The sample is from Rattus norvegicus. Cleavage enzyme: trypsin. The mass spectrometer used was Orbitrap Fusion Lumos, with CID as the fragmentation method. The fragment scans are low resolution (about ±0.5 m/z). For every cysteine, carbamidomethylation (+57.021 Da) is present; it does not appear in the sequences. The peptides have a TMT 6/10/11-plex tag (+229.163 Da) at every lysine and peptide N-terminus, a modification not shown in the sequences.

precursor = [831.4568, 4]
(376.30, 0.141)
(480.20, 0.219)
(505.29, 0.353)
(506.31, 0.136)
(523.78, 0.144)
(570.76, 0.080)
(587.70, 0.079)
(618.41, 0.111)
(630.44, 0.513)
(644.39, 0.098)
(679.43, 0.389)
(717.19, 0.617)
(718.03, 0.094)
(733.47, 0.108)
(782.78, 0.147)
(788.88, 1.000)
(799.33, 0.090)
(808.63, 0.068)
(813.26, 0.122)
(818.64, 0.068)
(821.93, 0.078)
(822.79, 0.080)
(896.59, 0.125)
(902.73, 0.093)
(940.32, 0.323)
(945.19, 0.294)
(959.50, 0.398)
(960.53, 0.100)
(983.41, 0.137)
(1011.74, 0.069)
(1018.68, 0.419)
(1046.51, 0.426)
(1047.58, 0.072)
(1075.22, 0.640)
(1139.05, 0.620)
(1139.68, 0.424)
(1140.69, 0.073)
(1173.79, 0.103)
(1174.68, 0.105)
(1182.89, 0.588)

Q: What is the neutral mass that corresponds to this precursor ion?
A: Using (m/z − 1.00728) × 4, the mass is 3321.798 Da.

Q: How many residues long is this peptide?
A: Its length is 23 residues.

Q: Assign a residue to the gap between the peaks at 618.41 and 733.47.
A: Here the gap is 115.06, a match for aspartate (D) with its residue mass of 115.03.

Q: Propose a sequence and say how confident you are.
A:
#1 WLLAAAGVEFDEKFIQSPEDLEK (0.99)

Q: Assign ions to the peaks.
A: {"376.30": "y1", "480.20": "y6^2", "505.29": "y2", "506.31": "y2+i", "523.78": "y7^2", "587.70": "y8^2", "618.41": "y3", "644.39": "y9^2 or b10^2", "679.43": "y13^3", "733.47": "y4", "896.59": "y11^2", "945.19": "b13^2", "959.50": "y6", "960.53": "y6+i", "1011.74": "b8", "1018.68": "y13^2 or b14^2", "1046.51": "y7", "1047.58": "y7+i", "1075.22": "b15^2", "1139.05": "b16^2", "1140.69": "b9", "1173.79": "b17-H2O^2", "1174.68": "y8", "1182.89": "b17^2"}